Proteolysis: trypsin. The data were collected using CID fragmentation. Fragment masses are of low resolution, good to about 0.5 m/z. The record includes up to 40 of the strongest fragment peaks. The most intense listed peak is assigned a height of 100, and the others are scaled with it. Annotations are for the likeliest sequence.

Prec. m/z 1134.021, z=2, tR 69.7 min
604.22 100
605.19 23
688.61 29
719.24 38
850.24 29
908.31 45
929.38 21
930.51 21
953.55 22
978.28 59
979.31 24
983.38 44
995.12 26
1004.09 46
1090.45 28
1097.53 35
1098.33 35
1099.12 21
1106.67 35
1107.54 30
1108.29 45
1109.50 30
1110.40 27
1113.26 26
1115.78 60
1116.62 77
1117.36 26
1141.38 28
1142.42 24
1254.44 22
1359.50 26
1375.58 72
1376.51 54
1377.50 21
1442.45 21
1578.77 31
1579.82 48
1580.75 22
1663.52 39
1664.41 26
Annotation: 604.22 y(5); 719.24 y(6) +D; 850.24 y(7) +M; 978.28 y(8) +Q; 1141.38 y(9) +Y; 1254.44 y(10) +L; 1442.45 y(12) +ST; 1004.09 y(18)++; 1663.52 b(15); 605.19 y(5) M+1; 979.31 y(8) M+1; 1142.42 y(9) M+1; 1664.41 b(15) M+1
Putative IDs: {"IFFGSDGTSTLYQMDPQTMK": "90%"}
Modified residues: none
Theoretical neutral mass: 2266.0286 Da
Cleavages seen: 8 of 19
Order taken from the database: I1-F2, F3-T8, S9-T10, P16-K20